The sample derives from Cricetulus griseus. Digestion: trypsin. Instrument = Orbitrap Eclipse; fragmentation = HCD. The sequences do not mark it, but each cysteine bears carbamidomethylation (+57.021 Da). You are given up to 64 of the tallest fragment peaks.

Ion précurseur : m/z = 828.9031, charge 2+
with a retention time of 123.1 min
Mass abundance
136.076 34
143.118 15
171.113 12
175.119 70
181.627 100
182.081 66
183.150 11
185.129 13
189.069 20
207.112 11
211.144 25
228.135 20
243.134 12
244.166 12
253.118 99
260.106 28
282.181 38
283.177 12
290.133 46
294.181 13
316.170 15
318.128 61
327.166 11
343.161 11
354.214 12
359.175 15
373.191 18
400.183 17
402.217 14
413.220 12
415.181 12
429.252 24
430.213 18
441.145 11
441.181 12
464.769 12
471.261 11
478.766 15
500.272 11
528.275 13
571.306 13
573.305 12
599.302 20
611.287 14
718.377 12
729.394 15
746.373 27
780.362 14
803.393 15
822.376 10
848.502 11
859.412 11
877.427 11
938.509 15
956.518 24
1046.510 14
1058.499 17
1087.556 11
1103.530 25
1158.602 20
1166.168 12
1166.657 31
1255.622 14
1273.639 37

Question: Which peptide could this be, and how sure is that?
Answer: MWPLAFGSGVGLGMAY [99%]

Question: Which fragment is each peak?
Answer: imm Y (136.076), y1 (182.081), GLG internal (228.135), y2 (253.118), GMA internal (260.106), PLA internal (282.181), a2 (290.133), b2 (318.128), GLGM internal (359.175), LGMA internal (373.191), b3 (415.181), PLAF internal (429.252), y4 (441.181), a5 (571.306), PLAFGS internal (573.305), b5 (599.302), y6 (611.287), a6 (718.377), b6 (746.373), b7 (803.393), b10 (1046.510), y11 (1058.499), b11 (1103.530), b13-H2O (1255.622), b13 (1273.639)

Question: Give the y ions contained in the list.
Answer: y1, y2, y4, y6 and y11.

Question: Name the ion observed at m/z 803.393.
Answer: m/z 803.393 corresponds to b7, i.e. the first 7 residues (MWPLAFG), charge 1+.